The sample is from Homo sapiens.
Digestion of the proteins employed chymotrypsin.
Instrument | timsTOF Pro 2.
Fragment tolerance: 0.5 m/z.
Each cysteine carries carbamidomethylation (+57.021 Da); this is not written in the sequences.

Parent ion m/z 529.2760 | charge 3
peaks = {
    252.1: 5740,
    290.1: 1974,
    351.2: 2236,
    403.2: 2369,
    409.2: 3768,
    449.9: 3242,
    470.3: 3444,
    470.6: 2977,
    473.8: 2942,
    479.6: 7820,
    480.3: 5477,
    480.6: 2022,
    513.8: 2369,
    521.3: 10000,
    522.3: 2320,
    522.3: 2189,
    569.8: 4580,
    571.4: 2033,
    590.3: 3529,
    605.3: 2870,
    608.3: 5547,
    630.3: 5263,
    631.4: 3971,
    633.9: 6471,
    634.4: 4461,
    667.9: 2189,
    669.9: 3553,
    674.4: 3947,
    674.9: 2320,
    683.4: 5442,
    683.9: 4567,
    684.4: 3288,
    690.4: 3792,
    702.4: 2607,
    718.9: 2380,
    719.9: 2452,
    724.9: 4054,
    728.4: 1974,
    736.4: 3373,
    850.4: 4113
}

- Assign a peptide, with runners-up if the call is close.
  #1 HNVGLSKCEIKVAM [99%]

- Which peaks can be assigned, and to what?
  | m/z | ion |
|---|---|
| 252.1 | b2 |
| 351.2 | b3 |
| 521.3 | b5 |
| 522.3 | b5 13C |
| 569.8 | b10++ |
| 608.3 | b6 |
| 633.9 | b11++ |
| 667.9 | y12++ |
| 683.4 | b12++ |
| 690.4 | y6 |
| 718.9 | b13++ |
| 724.9 | y13++ |
| 736.4 | b7 |
| 850.4 | y7 |

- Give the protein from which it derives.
  Heterogeneous nuclear ribonucleoprotein D0 (HNRNPD, Q14103), residues 245 to 258.

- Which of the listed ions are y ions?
  y6, y7, y12 and y13.

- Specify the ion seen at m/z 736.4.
  The ion b7 gives the peak at m/z 736.4; it corresponds to the first 7 residues (HNVGLSK), charge 1+.

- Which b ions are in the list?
  b2, b3, b5, b6, b7, b10, b11, b12 and b13.